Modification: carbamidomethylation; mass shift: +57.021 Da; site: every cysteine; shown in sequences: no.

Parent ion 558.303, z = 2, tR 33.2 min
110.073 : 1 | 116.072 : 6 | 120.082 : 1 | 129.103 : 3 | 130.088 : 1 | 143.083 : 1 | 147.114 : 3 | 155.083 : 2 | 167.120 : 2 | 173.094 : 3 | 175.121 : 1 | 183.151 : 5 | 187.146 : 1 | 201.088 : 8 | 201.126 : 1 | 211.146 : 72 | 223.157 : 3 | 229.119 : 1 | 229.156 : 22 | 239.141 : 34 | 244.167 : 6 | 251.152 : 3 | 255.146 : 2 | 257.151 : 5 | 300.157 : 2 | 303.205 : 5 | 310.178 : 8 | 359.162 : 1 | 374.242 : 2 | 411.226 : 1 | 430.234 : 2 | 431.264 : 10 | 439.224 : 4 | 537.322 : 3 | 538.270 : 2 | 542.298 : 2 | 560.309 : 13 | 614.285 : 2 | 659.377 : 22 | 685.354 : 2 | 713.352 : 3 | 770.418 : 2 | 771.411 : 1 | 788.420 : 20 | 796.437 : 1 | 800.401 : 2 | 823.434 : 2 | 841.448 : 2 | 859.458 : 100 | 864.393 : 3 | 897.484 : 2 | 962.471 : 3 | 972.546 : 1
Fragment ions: a1 (116.072), y1-H2O (129.103), y1-NH3 (130.088), y1 (147.114), internal AE-CO (173.094), internal AE (201.088), internal EV-CO (201.126), internal EV (229.119), a2 (229.156), b2-H2O (239.141), b2 (257.151), internal AEV (300.157), y3 (303.205), b3-H2O (310.178), y4 (374.242), y9++ (430.234), y5 (431.264), b4-H2O (439.224), y6-H2O (542.298), y6 (560.309), y7 (659.377), y8 (788.420), y9-H2O (841.448), y9 (859.458), y10 (972.546)
Plausible peptides:
1. [Acetyl]-TIAEVEGAGVK, almost certain, 99%
Mods: acetylation on the N-terminus | Elemental formula: C48H82N12O18 | Calculated mass: 1114.5870 Da | Bonds covered: 9 of 10 | Protein match: Arrestin domain-containing protein 1 (ARRDC1, Q8N5I2) | Position in protein: 221-231 | Protein's organism: Homo sapiens | Precursor neutral mass: 1114.591 Da | Order not fixed by the main ion series: G9-V10

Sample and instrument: The sample was obtained from Homo sapiens. The digesting enzyme was trypsin. Ions fragmented via HCD.